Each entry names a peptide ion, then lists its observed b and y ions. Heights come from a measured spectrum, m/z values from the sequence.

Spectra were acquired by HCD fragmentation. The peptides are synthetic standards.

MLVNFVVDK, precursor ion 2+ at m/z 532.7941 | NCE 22
147.113=0.021 = y1
245.132=0.600 = b2
262.140=0.058 = y2
344.200=0.107 = b3
361.208=0.048 = y3
410.732=0.051 = y7^2+
458.243=0.024 = b4
460.277=0.045 = y4
467.274=0.053 = y8^2+
605.312=0.025 = b5
607.345=0.073 = y5
704.380=0.024 = b6
721.388=0.354 = y6
803.448=0.024 = b7
820.456=1.000 = y7
918.475=0.014 = b8
933.540=0.224 = y8

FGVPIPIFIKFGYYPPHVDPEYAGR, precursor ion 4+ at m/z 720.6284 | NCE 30
175.119=0.018 = y1
205.097=0.369 = b2
304.166=0.107 = b3
522.249=0.039 = y9^2+
570.775=0.039 = y10^2+
619.302=0.514 = y11^2+
692.336=0.365 = y6
700.833=0.022 = y12^2+
719.358=0.097 = y18^3+
757.053=0.022 = y19^3+
789.404=1.000 = y20^3+
807.363=0.094 = y7
810.876=0.099 = y14^2+
827.098=0.072 = y21^3+
859.449=0.158 = y22^3+
859.779=0.174 = b22^3+
884.410=0.172 = y15^2+
892.472=0.014 = y23^3+
906.432=0.081 = y8
948.457=0.140 = y16^2+
1004.999=0.106 = y17^2+
1043.490=0.049 = y9
1078.534=0.111 = y18^2+
1140.543=0.115 = y10
1183.602=0.180 = y20^2+
1237.596=0.147 = y11

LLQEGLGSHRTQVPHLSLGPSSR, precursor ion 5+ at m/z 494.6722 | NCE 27
175.119=0.054 = y1
223.622=0.659 = y4^2+
227.175=0.731 = b2
252.132=0.212 = y5^2+
262.151=0.099 = y2
308.674=0.054 = y6^2+
349.183=0.504 = y3
352.190=0.030 = y7^2+
355.234=0.119 = b3
408.732=0.083 = y8^2+
446.236=0.711 = y4
460.253=0.050 = y13^3+
484.277=0.059 = b4
503.257=0.979 = y5
506.279=0.019 = b14^3+
512.286=0.042 = y14^3+
525.788=0.234 = y10^2+
541.298=0.159 = b5
551.966=0.266 = b15^3+
586.983=0.181 = y16^3+
589.660=0.051 = b16^3+
605.991=1.000 = y17^3+
616.341=0.383 = y6
618.671=0.182 = b17^3+
643.685=0.128 = y18^3+
662.692=0.718 = y19^3+
675.373=0.184 = b19^3+
703.373=0.557 = y7
705.707=0.744 = y20^3+
710.389=0.061 = b13^2+
748.393=0.123 = y21^3+
816.457=0.096 = y8
827.445=0.066 = b15^2+
1050.569=0.015 = y10